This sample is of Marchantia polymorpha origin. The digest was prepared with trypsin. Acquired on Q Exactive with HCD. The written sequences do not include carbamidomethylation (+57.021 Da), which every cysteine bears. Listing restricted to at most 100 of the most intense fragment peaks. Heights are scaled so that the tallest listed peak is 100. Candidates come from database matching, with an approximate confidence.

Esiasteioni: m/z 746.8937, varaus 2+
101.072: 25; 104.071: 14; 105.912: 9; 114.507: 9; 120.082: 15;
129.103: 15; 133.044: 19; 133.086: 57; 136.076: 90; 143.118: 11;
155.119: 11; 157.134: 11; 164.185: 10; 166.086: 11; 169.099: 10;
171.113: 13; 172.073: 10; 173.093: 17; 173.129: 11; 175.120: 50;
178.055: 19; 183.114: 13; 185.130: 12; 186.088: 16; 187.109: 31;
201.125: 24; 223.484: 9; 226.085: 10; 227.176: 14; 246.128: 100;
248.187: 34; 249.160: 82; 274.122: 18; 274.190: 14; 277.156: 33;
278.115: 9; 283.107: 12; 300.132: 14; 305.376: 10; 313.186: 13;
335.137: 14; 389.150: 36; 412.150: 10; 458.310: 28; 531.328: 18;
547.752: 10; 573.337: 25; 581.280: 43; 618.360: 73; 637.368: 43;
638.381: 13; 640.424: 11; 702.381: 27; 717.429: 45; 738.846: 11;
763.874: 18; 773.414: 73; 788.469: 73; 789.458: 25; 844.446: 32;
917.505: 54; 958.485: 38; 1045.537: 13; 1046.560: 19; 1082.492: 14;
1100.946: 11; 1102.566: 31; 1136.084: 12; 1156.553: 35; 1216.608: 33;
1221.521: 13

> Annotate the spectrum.
175.120 [y1 +R]; 531.328 [y5]; 618.360 [y6 +S]; 717.429 [y7 +V]; 788.469 [y8 +A]; 917.505 [y9 +E]; 277.156 [b2 +LY]; 249.160 [a2]; 300.132 [int. NGQ]; 335.137 [int. YNG]; 101.072 [Imm-Q]; 136.076 [Imm-Y]

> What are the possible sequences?
LYNGQEAVSSGVIR
Confidence: confident

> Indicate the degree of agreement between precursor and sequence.
We calculate m/z 746.8914, so the error is +3.1 ppm.

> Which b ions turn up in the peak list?
b2.

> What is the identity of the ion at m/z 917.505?
For m/z 917.505, the assignment is y9: the last 9 residues (EAVSSGVIR), charge 1+.

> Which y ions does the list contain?
y1, y5, y6, y7, y8 and y9.